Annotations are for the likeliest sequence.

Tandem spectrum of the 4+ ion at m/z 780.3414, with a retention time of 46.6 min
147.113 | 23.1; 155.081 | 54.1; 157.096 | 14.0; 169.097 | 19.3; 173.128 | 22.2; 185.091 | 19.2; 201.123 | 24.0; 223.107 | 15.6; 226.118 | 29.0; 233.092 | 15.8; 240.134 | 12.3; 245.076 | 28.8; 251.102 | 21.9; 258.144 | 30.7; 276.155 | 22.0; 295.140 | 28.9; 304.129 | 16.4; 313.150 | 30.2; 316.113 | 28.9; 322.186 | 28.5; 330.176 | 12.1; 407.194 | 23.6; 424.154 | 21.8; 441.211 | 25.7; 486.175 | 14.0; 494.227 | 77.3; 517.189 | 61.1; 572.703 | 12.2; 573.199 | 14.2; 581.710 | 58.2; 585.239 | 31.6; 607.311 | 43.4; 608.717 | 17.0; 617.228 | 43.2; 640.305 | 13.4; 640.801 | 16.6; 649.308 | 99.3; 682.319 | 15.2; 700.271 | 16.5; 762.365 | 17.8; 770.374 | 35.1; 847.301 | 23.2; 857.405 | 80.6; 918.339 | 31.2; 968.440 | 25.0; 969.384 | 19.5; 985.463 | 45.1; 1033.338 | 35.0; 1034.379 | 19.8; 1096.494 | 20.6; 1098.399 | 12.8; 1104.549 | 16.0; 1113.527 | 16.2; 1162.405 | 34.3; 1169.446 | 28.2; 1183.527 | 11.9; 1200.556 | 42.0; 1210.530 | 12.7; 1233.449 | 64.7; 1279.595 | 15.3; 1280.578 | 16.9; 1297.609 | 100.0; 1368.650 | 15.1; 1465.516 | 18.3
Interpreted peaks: 147.113 y1+ +K; 276.155 y2+ +E; 407.194 y3+ +M; 494.227 y4+ +S; 607.311 y5+ +L; 770.374 y6+ +Y; 857.405 y7+ +S; 985.463 y8+ +Q; 1113.527 y9+ +Q; 1200.556 y10+ +S; 1297.609 y11+ +P; 649.308 y11++; 1368.650 y12+ +A; 486.175 b4+; 585.239 b5+ +V; 700.271 b6+ +D; 847.301 b7+ +M[Oxidation]; 424.154 b7++; 918.339 b8+ +A; 517.189 b9++ +D; 1162.405 b10+ +E; 581.710 b10++; 1233.449 b11+ +A; 617.228 b11++; 258.144 y2-H2O+; 968.440 y8-NH3+; 1096.494 y9-NH3+; 1183.527 y10-NH3+; 1279.595 y11-H2O+; 1280.578 y11-NH3+; 640.305 y11-H2O++; 572.703 b10-H2O++; 573.199 b10-NH3++; 1169.446 b11-CH4SO+; 608.717 b11-NH3++; 155.081 int. GP; 157.096 int. PS-CO; 169.097 int. PA; 173.128 int. SI-CO; 185.091 int. PS; 201.123 int. SI; 223.107 int. YS-CO; 226.118 int. GPA; 233.092 int. YS-H2O; 245.076 int. DE; 251.102 int. YS; 295.140 int. PSQ-H2O; 313.150 int. PSQ; 316.113 int. ADE; 441.211 int. PSQQ
Putative IDs:
  NSM[Oxidation]HVDM[Oxidation]ADEAYSIGPAPSQQSYLSMEK [99%]
Monoisotopic mass: 3117.3366 Da
Explained intensity: 86%
From protein: Methylcrotonoyl-CoA carboxylase subunit alpha, mitochondrial (MCCC1, Q96RQ3)
Position in protein: 85-112
Protein's organism: Homo sapiens

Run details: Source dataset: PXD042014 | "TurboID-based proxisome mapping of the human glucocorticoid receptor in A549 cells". The material is from Homo sapiens. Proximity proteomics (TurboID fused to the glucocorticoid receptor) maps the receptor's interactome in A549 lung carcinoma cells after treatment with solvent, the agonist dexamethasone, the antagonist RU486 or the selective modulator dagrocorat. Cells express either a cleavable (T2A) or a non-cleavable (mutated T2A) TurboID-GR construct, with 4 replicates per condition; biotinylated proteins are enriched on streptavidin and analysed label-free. Recorded for this sample: strain: A549; material: cells; extract: streptavidin pull-down of biotinylated proteins. Proteins were subjected to digestion with trypsin. The instrument in this experiment was Q Exactive HF; ions were fragmented by HCD.